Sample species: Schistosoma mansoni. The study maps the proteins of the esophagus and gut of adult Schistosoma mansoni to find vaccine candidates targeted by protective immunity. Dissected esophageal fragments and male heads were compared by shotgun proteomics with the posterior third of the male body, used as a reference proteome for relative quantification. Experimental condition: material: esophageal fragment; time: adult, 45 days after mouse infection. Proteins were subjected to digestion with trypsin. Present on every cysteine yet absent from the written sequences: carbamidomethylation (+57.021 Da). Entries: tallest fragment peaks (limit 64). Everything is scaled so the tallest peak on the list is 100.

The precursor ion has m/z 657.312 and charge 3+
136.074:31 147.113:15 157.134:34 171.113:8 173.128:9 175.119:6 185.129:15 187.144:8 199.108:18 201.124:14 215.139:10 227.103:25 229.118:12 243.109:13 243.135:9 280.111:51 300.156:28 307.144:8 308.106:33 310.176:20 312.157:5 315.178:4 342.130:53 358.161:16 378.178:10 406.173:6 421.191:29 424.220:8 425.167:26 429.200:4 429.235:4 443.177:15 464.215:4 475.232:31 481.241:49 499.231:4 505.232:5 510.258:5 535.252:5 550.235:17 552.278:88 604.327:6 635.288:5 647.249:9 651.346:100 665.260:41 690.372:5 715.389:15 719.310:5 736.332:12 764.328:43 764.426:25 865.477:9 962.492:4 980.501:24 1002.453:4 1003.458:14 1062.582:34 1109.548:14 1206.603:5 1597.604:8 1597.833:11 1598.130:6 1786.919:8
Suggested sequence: CFLEDVPEDTLVAGNYK [99%]
Theoretical neutral mass: 1968.9139 Da | Protein: Putative transmembrane transport protein (G4V9Y3)
Annotation: 136.074 -> immonium Y, 147.113 -> y1, 171.113 -> internal VA, 187.144 -> internal TL-CO, 199.108 -> internal PE-CO, 215.139 -> internal TL, 227.103 -> internal PE, 243.109 -> internal AGN, 243.135 -> internal LE, 280.111 -> a2, 308.106 -> b2, 310.176 -> y2, 312.157 -> internal DVP, 342.130 -> internal PED, 358.161 -> internal LED, 406.173 -> internal AGNY, 421.191 -> b3, 424.220 -> y3, 429.235 -> internal DTLV, 443.177 -> internal PEDT, 464.215 -> y4-NH3, 481.241 -> y4, 505.232 -> internal FLED, 535.252 -> y5-NH3, 550.235 -> b4, 552.278 -> y5, 647.249 -> b5-H2O, 651.346 -> y6, 665.260 -> b5, 736.332 -> a6, 764.328 -> b6, 764.426 -> y7, 865.477 -> y8, 962.492 -> y9-H2O, 980.501 -> y9, 1109.548 -> y10, 1206.603 -> y11
Apparently also in the isolation window: ALDLEPNRPFTLVLCGR/3 at m/z 657.69, with 175.119 -> y1, 185.129 -> b2, 300.156 -> b3, 604.327 -> y5, 1062.582 -> y9, 1786.919 -> y15